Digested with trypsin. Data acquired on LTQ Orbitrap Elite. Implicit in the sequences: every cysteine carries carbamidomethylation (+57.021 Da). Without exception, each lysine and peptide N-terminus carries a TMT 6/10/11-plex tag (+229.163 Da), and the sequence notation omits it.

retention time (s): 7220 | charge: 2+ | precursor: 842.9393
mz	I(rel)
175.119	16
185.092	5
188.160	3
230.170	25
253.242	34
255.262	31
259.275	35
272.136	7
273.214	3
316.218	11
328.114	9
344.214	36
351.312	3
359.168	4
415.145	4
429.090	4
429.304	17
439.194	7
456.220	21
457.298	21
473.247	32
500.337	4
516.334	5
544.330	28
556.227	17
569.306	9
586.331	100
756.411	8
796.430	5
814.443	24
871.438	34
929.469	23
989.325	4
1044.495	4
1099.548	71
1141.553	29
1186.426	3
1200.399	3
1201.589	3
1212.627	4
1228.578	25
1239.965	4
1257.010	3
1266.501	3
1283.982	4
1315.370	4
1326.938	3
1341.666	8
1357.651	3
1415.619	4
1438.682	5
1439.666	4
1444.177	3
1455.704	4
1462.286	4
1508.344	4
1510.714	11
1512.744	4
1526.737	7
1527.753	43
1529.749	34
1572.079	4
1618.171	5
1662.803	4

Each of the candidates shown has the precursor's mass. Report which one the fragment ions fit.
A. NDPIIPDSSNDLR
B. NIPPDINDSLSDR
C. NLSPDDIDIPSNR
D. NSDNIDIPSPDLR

Result: C, NLSPDDIDIPSNR. Matches among the b and y ions: 3 for A, 5 for B, 16 for C and 3 for D.

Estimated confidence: 99%
Interpreted peaks:
- 175.119: y1+
- 185.092: internal-SP
- 230.170: whole tag
- 272.136: y2-NH3+
- 316.218: a1+
- 328.114: internal-PDD
- 344.214: b1+
- 359.168: y3-NH3+
- 415.145: internal-SPDD
- 429.304: a2+
- 456.220: y4-NH3+
- 457.298: b2+
- 473.247: y4+
- 516.334: a3+
- 544.330: b3+
- 556.227: internal-PDDID
- 569.306: y5-NH3+
- 586.331: y5+
- 756.411: b5+
- 796.430: y7-H2O+
- 814.443: y7+
- 871.438: b6+
- 929.469: y8+
- 1044.495: y9+
- 1099.548: b8+
- 1141.553: y10+
- 1212.627: b9+
- 1228.578: y11+
- 1341.666: y12+